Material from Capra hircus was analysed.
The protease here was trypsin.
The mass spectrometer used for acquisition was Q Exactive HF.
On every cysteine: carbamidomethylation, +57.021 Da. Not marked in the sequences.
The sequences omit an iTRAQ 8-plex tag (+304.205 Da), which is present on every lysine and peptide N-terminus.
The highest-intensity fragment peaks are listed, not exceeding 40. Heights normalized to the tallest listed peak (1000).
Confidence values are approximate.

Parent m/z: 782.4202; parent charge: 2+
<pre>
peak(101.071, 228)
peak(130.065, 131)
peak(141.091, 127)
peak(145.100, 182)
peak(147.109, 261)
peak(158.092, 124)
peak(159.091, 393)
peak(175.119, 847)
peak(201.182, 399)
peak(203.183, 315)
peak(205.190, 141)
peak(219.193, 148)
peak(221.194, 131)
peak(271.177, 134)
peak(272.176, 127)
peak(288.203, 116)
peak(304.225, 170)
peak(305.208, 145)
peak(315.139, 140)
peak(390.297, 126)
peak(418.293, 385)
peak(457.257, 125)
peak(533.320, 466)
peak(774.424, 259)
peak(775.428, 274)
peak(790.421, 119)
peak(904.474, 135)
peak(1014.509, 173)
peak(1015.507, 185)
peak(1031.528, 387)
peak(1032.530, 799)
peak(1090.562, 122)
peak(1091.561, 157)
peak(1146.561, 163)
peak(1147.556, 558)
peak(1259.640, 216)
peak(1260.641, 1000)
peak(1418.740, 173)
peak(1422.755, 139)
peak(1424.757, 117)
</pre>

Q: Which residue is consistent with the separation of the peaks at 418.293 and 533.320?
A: The step is 115.027; aspartate (D) has residue mass 115.027 and matches it.

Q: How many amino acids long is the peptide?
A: 10 residues in total.

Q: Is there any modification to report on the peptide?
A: None to report.

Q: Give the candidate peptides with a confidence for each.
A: LDQETAQWLR
Match confidence: confident, 99%

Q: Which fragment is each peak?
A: 175.119 = y1, 288.203 = y2, 774.424 = y6, 1031.528 = y8, 1146.561 = y9, 418.293 = b1, 533.320 = b2, 790.421 = b4, 1090.562 = b7, 158.092 = y1-NH3, 271.177 = y2-NH3, 457.257 = y3-NH3, 1014.509 = y8-NH3, 1259.640 = b8-NH3, 390.297 = a1, 101.071 = immonium Q, 159.091 = immonium W, 1015.507 = y8-NH3 iso1, 1091.561 = b7 iso1

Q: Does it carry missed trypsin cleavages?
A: Zero missed sites.

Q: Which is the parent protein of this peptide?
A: Phosphopentomutase (PGM2, A0A452ERF7), residues 32 to 41.